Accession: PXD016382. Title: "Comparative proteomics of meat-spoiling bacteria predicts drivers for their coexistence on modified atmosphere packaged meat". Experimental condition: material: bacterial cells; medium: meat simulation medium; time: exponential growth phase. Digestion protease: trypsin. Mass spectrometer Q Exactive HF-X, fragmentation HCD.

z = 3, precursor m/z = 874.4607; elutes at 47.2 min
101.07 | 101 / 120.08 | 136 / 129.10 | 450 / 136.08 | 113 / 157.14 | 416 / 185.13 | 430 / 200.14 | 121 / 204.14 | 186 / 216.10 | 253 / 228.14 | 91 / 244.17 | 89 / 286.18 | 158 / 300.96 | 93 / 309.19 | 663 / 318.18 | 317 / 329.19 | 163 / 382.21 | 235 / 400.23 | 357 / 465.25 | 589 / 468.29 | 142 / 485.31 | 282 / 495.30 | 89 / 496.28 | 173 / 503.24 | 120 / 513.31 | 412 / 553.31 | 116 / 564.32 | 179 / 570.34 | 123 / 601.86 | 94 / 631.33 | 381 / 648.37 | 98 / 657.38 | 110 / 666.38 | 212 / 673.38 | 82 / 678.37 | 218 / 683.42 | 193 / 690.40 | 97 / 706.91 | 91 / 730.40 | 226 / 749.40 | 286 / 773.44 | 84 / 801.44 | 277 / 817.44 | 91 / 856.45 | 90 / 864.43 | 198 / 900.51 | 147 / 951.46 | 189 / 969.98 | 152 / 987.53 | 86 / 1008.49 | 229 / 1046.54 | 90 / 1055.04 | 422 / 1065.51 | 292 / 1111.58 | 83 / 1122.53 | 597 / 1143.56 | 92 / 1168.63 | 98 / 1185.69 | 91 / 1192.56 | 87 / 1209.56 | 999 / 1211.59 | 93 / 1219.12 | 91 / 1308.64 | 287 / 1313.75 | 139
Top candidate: ALTNIGIKPNYQVSGGGSDANVFNGK (99%)
Theoretical neutral mass: 2620.3245 Da
Precursor error: +13.6 ppm
Matched intensity: 77%
Bond coverage: 20 of 25
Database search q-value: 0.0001
Species: Carnobacterium maltaromaticum
Neutral mass: 2620.360 Da
Order taken from the database: A1-L2, K8-Y11, G25-K26
Peak assignments:
1209.56 y_13
1122.53 y_12
465.25 y_4
129.10 y_1-H2O
185.13 b_2
1055.04 y_21 2+
157.14 a_2
513.31 b_5
400.23 b_4
318.18 y_3
1065.51 y_11
1308.64 y_14
749.40 y_7
485.31 a_5
216.10 TN internal
382.21 b_4-H2O
1008.49 y_10
678.37 y_6
666.38 b_7-NH3
864.43 y_8
683.42 b_7
951.46 y_9
204.14 y_2
564.32 y_5
496.28 b_5-NH3
329.19 LTN internal
286.18 b_3
969.98 y_19 2+
1313.75 b_12
120.08 imm F
570.34 b_6
200.14 NI-CO internal
553.31 b_6-NH3
136.08 imm Y
657.38 b_12 2+
101.07 imm Q
648.37 b_12-H2O 2+
228.14 NI internal
1185.69 b_11
1219.12 y_24 2+
706.91 b_13 2+
1046.54 y_21-NH3 2+
495.30 b_5-H2O
1111.58 y_22 2+